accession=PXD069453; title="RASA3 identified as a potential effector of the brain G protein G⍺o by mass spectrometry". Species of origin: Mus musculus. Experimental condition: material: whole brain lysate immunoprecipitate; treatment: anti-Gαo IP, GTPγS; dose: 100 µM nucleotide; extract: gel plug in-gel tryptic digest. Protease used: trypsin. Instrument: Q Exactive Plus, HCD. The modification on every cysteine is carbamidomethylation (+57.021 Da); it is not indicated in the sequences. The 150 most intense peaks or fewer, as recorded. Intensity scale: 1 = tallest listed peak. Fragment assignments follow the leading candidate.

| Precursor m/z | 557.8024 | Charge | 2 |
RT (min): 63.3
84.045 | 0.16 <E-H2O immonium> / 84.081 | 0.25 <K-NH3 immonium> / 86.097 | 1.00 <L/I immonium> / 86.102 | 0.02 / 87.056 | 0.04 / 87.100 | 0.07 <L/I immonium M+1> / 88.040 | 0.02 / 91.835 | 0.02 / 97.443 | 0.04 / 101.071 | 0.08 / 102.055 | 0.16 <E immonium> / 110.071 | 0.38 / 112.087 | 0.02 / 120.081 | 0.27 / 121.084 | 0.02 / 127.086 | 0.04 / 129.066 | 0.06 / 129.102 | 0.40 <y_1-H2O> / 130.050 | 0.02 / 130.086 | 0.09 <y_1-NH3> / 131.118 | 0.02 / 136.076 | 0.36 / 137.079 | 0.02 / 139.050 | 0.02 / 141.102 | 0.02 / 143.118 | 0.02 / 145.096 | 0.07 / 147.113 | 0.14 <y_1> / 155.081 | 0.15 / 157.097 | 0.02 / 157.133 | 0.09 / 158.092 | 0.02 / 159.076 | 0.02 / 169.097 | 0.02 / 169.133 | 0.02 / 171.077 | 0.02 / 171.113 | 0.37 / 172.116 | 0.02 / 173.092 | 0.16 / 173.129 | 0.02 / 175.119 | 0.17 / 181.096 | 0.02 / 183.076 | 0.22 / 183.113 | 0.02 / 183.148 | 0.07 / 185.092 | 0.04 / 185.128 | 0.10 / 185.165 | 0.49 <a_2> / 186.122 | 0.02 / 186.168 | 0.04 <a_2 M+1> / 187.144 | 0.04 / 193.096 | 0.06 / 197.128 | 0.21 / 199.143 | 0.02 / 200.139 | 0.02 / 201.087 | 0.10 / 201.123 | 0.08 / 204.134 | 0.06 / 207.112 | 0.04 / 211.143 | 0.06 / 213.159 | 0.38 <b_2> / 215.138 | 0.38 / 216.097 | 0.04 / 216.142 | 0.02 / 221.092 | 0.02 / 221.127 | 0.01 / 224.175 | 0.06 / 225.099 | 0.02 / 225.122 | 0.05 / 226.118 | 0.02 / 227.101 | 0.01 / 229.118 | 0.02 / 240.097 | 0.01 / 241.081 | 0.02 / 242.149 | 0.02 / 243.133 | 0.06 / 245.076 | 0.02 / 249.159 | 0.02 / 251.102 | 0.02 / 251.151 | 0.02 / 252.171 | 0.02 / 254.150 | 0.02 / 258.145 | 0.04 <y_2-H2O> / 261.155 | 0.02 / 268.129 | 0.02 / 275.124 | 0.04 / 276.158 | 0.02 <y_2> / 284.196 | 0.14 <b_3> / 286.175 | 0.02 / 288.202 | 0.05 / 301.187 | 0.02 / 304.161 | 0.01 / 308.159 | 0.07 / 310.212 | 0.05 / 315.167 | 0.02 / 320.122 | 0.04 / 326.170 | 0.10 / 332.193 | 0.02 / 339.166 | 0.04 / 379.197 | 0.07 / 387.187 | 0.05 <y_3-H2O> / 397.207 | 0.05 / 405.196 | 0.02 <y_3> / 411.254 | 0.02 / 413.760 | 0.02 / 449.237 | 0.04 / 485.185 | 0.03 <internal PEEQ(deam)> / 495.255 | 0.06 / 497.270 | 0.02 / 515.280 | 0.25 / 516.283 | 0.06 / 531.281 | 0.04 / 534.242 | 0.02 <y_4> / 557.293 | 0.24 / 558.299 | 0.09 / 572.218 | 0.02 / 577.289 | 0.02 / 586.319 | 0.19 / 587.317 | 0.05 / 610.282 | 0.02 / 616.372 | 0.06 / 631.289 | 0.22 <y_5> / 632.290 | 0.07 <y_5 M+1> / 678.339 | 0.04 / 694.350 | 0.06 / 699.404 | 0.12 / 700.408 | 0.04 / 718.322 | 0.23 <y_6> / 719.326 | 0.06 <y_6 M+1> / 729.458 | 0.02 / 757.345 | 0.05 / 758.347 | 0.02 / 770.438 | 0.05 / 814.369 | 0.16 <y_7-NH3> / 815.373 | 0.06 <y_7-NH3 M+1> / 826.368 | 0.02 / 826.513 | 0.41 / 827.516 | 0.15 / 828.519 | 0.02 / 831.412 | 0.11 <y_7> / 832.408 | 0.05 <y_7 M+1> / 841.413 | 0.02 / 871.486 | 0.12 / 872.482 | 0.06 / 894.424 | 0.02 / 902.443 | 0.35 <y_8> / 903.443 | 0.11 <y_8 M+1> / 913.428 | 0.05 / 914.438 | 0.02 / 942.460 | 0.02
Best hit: VLAISPEEQ(deam)K, probability 0.98
Mods: deamidation on Q9; Mass error: -1.4 ppm; Bonds covered: 8 of 9; Protein match: Unconventional myosin-XVIIIa (Myo18a, Q9JMH9)